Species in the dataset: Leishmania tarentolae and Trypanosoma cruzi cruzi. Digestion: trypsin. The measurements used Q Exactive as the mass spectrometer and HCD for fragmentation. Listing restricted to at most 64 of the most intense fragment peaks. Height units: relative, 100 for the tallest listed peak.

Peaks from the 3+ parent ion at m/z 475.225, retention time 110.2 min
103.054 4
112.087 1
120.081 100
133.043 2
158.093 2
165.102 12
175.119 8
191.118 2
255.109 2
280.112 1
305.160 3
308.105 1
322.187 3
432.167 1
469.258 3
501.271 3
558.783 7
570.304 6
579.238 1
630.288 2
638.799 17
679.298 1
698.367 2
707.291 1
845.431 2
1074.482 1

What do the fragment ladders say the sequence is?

The precursor ion at m/z 475.225 carries charge 3+, so its neutral mass is 1422.653 Da.

Series: y; read from: C-terminus; start: water plus a proton (19.018):
y1 175.119: +156.101 = R
y2 322.187: +147.068 = F
y3 469.258: +147.071 = F
y4 570.304: +101.046 = T
y5 698.367: +128.063 = Q
y6 845.431: +147.064 = F
Last y ion to whole peptide (MH+): 578.23 = an unassigned stretch

Here is the b series, read from the N-terminus and starting from a proton (1.007):
b2 308.105: +307.098 = tentatively C(+57.02) + F, order unknown
b4 579.238: +271.133 = tentatively D + R, order unknown

Putting the steps together: <307.098><271.133>FQTFFR. This is not a full sequence.

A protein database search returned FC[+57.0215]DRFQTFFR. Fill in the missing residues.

FC[+57.0215] accounts for the 307.098 gap (calc. 307.099).
DR accounts for the 271.133 gap (calc. 271.128).
Its calculated mass is 1422.650 Da, and the precursor gives 1422.653.

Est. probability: 99%
Peak assignments:
ion	m/z
imm(R-NH3)	112.087
imm(F)	120.081
imm(C(cam))	133.043
y_1-NH3	158.093
y_1	175.119
a_2	280.112
y_2-NH3	305.160
b_2	308.105
y_2	322.187
int. C[+57.0215]DR	432.167
y_3	469.258
y_7++	501.271
y_8++	558.783
y_4	570.304
b_4	579.238
y_9-NH3++	630.288
y_9++	638.799
y_5	698.367
y_6	845.431